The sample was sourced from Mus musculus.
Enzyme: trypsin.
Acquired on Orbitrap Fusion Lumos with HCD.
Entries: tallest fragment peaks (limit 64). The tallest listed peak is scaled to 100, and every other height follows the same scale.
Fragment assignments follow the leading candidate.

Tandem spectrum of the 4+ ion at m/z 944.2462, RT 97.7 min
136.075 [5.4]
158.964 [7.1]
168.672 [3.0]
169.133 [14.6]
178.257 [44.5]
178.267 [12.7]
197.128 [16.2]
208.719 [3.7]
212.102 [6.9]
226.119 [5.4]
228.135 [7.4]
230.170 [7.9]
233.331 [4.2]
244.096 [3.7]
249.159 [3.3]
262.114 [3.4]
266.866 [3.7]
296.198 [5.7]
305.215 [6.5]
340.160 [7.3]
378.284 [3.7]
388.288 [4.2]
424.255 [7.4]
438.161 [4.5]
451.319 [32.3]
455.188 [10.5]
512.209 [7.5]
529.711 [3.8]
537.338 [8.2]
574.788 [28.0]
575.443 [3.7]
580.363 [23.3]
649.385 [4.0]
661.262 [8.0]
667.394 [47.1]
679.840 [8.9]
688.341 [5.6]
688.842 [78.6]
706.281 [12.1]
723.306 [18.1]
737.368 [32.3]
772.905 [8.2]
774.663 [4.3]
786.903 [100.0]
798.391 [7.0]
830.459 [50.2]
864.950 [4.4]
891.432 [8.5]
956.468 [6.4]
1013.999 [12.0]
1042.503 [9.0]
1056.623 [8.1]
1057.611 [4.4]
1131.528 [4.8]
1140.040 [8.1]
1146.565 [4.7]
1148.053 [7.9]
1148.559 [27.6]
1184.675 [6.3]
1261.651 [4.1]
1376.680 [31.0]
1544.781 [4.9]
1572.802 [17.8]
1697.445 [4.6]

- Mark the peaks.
  imm. Y = 136.075; int PV-CO = 169.133; int PV = 197.128; int PN = 212.102; int PQ = 226.119; int VQ = 228.135; int PVV = 296.198; intact tag = 305.215; int PQN = 340.160; int PVVQ = 424.255; y(1) = 451.319; int PQND = 455.188; int PQNDG = 512.209; int PVVQI = 537.338; b(7)++ = 574.788; y(2) = 580.363; y(3)-H2O = 649.385; y(3) = 667.394; b(9)-H2O++ = 679.840; b(9)++ = 688.842; b(10)++ = 737.368; b(11)++ = 786.903; y(4) = 830.459; b(15)++ = 1013.999; b(16)++ = 1042.503; y(6) = 1056.623; b(18)++ = 1148.053; b(7) = 1148.559; y(7) = 1184.675; b(8) = 1261.651; b(9) = 1376.680; b(11) = 1572.802

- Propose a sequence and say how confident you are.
  (tmtpro)-DRAEWADIDPVPQNDGPNPVVQIIYSEK(tmtpro)
Estimated confidence: secure, 99%

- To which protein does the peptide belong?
  Protein farnesyltransferase/geranylgeranyltransferase type-1 subunit alpha (Fnta, Q61239), residues 68 to 95.

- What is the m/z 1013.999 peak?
  At m/z 1013.999 the ion is b(15)++, which denotes the first 15 residues (DRAEWADIDPVPQND), charge 2+.

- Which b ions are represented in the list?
  b7, b8, b9, b10, b11, b15, b16 and b18.